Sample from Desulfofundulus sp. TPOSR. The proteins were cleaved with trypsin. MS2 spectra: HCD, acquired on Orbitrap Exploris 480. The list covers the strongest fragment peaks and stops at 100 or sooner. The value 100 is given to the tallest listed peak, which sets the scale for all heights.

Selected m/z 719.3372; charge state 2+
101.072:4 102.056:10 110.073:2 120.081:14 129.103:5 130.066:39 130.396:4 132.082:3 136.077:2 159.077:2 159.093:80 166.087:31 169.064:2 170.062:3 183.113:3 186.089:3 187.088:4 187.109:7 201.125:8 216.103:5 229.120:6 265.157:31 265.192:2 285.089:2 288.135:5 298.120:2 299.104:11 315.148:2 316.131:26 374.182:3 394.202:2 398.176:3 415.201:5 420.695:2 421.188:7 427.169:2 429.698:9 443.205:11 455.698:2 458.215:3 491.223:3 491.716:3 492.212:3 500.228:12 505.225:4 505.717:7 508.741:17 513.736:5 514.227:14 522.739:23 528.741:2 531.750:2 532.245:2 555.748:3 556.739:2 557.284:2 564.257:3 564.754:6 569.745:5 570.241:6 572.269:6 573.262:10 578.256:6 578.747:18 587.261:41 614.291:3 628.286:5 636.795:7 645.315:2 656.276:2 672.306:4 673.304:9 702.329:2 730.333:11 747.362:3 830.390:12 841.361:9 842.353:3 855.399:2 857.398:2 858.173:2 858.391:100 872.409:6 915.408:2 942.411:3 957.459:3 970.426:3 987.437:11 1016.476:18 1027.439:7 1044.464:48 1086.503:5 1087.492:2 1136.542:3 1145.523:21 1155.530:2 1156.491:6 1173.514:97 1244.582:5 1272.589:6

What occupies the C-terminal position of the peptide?
F (phenylalanine).

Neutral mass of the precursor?
Take the m/z, subtract 1.00728, multiply what remains by 2, and you get 1436.660 Da.

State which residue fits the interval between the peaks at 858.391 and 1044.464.
That is a gap of 186.073, so it matches tryptophan (W) (residue mass 186.079).

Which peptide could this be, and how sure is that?
WDRNTGQWEVF, high

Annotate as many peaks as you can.
y1 = 166.087 | y2 = 265.157 | y3 = 394.202 | y9 = 1136.542 | b3 = 458.215 | b4 = 572.269 | b5 = 673.304 | b6 = 730.333 | b7 = 858.391 | b7 2+ = 429.698 | b8 = 1044.464 | b8 2+ = 522.739 | b9 = 1173.514 | b9 2+ = 587.261 | b10 = 1272.589 | b10 2+ = 636.795 | b5-NH3 = 656.276 | b7-NH3 = 841.361 | b7-H2O 2+ = 420.695 | b7-NH3 2+ = 421.188 | b8-NH3 = 1027.439 | b8-H2O 2+ = 513.736 | b8-NH3 2+ = 514.227 | b9-NH3 = 1156.491 | b9-H2O 2+ = 578.256 | b9-NH3 2+ = 578.747 | b10-NH3 2+ = 628.286 | a5 = 645.315 | a7 = 830.390 | a8 = 1016.476 | a9 = 1145.523 | a10 = 1244.582 | internal TG = 159.077 | internal GQ = 186.089 | internal EV-CO = 201.125 | internal EV = 229.120 | internal WE-CO = 288.135 | internal WE-H2O = 298.120 | internal QW = 315.148 | internal WE = 316.131 | internal WEV = 415.201 | immonium Q = 101.072 | immonium E = 102.056 | immonium F = 120.081 | immonium W = 159.093

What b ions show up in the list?
b3, b4, b5, b6, b7, b8, b9 and b10.

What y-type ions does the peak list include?
y1, y2, y3 and y9.

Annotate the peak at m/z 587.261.
m/z 587.261 is labelled b9 2+, which refers to the first 9 residues (WDRNTGQWE), charge 2+.

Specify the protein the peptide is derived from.
Adenylylsulfate reductase subunit A (SAMN02745219_03058, A0A1M6L506, Desulfofundulus thermosubterraneus), residues 608 to 618.